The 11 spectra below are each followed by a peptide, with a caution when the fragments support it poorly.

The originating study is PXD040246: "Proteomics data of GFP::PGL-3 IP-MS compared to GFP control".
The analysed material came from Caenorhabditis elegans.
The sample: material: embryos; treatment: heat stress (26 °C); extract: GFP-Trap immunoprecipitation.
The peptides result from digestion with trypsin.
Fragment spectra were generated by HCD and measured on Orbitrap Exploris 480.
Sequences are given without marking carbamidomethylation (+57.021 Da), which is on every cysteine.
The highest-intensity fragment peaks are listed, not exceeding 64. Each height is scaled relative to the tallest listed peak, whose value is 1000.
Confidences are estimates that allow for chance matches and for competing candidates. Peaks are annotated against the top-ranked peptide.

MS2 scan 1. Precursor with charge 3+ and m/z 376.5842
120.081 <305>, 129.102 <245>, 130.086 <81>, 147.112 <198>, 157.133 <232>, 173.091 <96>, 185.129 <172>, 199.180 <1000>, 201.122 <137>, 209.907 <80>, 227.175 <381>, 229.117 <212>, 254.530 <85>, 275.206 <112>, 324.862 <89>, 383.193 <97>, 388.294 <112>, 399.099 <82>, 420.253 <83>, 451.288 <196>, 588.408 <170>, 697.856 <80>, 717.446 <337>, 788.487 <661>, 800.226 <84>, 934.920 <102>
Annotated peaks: {"a2": 199.180, "y7": 788.487, "b2": 227.175, "y6": 717.446, "y1-H2O": 129.102, "LA-CO internal": 157.133, "y1": 147.112, "y8 2+": 451.288, "LA internal": 185.129, "y5": 588.408, "SL internal": 201.122, "y2": 275.206, "y3": 388.294, "y1-NH3": 130.086}
What it could be:
1) ILLAESLLKK [98%]
Calculated monoisotopic mass: 1126.7325 Da | Precursor error: -1.6 ppm | Residues the ladder does not order: S6-L7

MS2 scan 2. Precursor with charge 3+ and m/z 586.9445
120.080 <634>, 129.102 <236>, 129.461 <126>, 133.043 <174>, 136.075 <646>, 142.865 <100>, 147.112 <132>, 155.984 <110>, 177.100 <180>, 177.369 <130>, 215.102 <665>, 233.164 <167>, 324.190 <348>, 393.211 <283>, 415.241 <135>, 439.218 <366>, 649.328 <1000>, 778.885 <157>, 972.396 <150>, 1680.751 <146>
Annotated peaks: no assignments
What it could be: unknown

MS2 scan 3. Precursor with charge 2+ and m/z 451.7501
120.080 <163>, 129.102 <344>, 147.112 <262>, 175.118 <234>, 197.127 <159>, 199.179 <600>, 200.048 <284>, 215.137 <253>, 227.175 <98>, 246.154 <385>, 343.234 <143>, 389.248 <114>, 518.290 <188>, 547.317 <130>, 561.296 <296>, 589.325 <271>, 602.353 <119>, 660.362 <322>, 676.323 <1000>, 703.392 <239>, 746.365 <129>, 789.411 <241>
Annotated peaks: {"y6": 676.323, "a2": 199.179, "y2": 246.154, "y5": 561.296, "y7": 789.411, "y1": 175.118, "b2": 227.175}
What it could be:
1) IIDSIDAR [90%]
Calculated monoisotopic mass: 901.4869 Da | Precursor error: -1.4 ppm | Residues the ladder does not order: S4-D6

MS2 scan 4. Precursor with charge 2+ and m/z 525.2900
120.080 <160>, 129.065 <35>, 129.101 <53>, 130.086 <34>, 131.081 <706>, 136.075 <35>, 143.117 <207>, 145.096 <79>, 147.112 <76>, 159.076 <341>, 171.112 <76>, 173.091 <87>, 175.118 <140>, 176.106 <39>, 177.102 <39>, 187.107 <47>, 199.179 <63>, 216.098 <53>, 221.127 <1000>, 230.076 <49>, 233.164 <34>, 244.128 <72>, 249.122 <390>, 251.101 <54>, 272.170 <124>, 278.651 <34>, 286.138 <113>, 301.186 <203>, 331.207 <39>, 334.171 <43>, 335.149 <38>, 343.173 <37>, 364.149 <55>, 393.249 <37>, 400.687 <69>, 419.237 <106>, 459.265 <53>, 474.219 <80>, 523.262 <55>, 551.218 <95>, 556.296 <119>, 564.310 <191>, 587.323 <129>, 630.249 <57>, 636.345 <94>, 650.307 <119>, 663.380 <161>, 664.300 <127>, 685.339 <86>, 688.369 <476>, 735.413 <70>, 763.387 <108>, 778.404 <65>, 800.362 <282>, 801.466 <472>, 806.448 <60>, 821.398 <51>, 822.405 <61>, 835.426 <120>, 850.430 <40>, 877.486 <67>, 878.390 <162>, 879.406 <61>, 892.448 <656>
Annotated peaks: {"a2": 221.127, "y6": 688.369, "b2": 249.122, "immonium F": 120.080, "y1": 175.118, "y5": 587.323, "y4": 459.265, "y3": 331.207}
What it could be:
1) TFITQQGVR [90%]
Calculated monoisotopic mass: 1048.5665 Da | Precursor error: -1.0 ppm | Residues the ladder does not order: T1-F2, G7-V8

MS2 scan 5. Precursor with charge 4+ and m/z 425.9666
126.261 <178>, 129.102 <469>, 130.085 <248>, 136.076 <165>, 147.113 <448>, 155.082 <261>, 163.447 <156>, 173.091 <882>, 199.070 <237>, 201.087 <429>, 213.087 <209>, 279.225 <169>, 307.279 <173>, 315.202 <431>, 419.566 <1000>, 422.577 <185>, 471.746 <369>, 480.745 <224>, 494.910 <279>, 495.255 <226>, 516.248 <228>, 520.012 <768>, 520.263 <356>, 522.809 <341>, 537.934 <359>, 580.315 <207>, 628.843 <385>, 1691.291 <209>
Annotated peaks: no assignments
What it could be: no reliable match

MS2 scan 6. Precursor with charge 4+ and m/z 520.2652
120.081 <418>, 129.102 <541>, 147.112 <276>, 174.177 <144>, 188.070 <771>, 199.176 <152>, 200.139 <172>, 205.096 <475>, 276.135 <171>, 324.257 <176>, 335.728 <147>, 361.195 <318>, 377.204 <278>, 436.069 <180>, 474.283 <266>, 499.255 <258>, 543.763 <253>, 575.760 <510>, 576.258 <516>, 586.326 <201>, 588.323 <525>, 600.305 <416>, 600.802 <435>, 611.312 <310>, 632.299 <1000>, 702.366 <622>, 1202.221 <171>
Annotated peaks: {"y10 2+": 632.299, "b6": 702.366, "y1-H2O": 129.102, "b5": 588.323, "y9 2+ iso1": 576.258, "y9 2+": 575.760, "GF internal": 205.096, "y10-CH4SO 2+ iso1": 600.802, "immonium F": 120.081, "y10-CH4SO 2+": 600.305, "b3": 361.195, "y1": 147.112, "b4": 474.283, "y9-CH4SO 2+": 543.763}
What it could be:
1) RGFLNNLIDNVRDEM(+15.99)QK [90%]
Calculated monoisotopic mass: 2077.0375 Da | Precursor error: -2.8 ppm | Residues the ladder does not order: R1-F3, D9-Q16

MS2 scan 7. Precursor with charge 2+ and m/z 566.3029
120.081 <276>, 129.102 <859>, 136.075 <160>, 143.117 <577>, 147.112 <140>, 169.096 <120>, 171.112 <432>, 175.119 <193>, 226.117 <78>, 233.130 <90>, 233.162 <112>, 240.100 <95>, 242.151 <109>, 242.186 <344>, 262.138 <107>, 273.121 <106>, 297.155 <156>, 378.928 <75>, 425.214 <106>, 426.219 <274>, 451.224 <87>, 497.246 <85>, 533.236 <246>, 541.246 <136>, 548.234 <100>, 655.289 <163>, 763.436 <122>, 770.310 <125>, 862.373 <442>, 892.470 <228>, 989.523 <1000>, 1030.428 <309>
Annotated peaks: no assignments
What it could be: unassigned

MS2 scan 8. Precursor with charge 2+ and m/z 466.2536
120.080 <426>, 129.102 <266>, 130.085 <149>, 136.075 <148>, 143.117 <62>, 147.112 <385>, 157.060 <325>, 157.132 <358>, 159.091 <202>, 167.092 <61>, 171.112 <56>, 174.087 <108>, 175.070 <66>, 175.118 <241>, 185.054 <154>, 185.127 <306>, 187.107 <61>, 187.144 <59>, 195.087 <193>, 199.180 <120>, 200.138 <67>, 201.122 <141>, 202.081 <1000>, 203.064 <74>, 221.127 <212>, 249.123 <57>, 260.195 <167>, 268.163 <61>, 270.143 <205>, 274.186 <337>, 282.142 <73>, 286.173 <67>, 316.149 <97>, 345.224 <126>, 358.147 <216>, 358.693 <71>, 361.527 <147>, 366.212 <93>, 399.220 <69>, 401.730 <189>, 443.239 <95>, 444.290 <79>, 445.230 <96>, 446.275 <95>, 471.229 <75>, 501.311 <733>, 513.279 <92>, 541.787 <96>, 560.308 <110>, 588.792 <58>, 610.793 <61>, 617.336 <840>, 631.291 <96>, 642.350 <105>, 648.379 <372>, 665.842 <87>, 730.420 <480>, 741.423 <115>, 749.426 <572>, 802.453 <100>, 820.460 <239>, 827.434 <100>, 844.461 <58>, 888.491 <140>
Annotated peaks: {"b2": 202.081, "y5": 617.336, "y6": 730.420, "y1": 147.112, "y1-H2O": 129.102, "GNW internal": 358.147, "immonium W": 159.091, "y2": 260.195, "b2-NH3": 185.054, "y1-NH3": 130.085, "a2": 174.087, "y7-NH3": 827.434, "y3": 446.275, "IGNW internal": 471.229, "y7": 844.461}
What it could be:
1) SNIGNWIK [95%]
Calculated monoisotopic mass: 930.4923 Da | Precursor error: +0.4 ppm | Residues the ladder does not order: G4-N5

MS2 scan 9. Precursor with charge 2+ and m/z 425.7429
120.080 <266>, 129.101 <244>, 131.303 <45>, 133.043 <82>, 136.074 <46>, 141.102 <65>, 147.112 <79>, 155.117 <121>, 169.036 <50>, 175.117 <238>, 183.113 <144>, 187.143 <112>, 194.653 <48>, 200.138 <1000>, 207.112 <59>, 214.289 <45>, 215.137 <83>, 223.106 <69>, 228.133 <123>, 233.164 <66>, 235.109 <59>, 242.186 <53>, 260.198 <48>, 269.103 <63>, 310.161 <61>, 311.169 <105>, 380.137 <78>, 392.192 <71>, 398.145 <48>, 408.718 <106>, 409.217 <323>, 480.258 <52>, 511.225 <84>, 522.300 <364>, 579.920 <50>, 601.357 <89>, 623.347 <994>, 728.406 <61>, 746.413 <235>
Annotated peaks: no assignments
What it could be: unassigned

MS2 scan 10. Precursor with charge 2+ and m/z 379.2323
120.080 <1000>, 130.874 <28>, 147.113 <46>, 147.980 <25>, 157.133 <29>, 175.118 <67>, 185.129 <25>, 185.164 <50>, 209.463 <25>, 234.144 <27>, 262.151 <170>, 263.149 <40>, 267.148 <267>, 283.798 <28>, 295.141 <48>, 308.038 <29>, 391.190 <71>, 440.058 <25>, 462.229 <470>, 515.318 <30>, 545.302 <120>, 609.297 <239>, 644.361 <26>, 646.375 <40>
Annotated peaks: no assignments
What it could be: unidentified

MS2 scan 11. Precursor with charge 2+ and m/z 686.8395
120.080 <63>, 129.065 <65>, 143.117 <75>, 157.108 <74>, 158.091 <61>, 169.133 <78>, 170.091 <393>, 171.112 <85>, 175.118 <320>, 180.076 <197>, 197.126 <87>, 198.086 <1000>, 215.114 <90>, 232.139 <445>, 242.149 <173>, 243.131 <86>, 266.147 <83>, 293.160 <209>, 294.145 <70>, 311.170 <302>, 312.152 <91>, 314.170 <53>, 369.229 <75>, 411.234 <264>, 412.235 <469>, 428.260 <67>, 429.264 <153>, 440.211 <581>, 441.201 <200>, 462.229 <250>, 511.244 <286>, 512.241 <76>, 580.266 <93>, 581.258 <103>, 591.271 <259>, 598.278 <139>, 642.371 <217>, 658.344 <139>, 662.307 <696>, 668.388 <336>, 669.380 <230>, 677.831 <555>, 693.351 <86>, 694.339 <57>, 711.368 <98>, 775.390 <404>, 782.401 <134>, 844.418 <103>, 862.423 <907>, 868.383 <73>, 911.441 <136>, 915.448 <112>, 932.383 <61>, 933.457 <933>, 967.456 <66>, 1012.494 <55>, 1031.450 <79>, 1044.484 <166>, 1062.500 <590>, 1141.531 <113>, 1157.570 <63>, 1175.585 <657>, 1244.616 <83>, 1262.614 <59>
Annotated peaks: no assignments
What it could be: unknown